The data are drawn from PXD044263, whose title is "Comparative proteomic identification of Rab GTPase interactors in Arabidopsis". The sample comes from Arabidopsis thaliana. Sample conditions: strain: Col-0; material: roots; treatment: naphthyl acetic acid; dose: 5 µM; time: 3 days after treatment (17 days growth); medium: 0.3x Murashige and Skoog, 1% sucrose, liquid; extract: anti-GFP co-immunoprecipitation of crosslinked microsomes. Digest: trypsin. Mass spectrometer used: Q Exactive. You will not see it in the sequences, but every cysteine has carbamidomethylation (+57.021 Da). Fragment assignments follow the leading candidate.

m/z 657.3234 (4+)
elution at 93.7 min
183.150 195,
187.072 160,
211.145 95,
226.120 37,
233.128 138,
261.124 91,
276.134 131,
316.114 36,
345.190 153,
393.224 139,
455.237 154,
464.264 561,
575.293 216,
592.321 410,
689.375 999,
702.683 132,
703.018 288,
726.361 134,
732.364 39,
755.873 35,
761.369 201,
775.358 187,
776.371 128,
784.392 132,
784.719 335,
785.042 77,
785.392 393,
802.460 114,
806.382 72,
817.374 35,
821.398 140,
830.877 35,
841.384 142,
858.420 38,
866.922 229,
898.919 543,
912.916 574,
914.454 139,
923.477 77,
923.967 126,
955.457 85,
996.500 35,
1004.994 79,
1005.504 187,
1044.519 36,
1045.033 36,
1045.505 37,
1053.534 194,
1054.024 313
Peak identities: 393.224 y3, 464.264 y4, 592.321 y5, 689.375 y6, 345.190 y6 2+, 802.460 y7, 785.392 y14 2+, 866.922 y15 2+, 923.477 y16 2+, 1004.994 y17 2+, 1053.534 y18 2+, 276.134 b2, 575.293 y5-NH3, 858.420 y15-NH3 2+, 914.454 y16-H2O 2+, 996.500 y17-NH3 2+, 1044.519 y18-H2O 2+, 1045.033 y18-NH3 2+, 183.150 int. PL-CO, 211.145 int. PL, 226.120 int. PQ, 233.128 int. PY-CO, 261.124 int. PY, 1005.504 y17 2+ isotope
Top hit: FQGTSPYIYPLYGLGELPQAFAR and a potassium ion in place of a proton (+37.956 Da), position not fixed by the fragments (prob. 90%)
From protein: Guanosine nucleotide diphosphate dissociation inhibitor 2 (GDI2, O24653); Observed mass: 2625.264 Da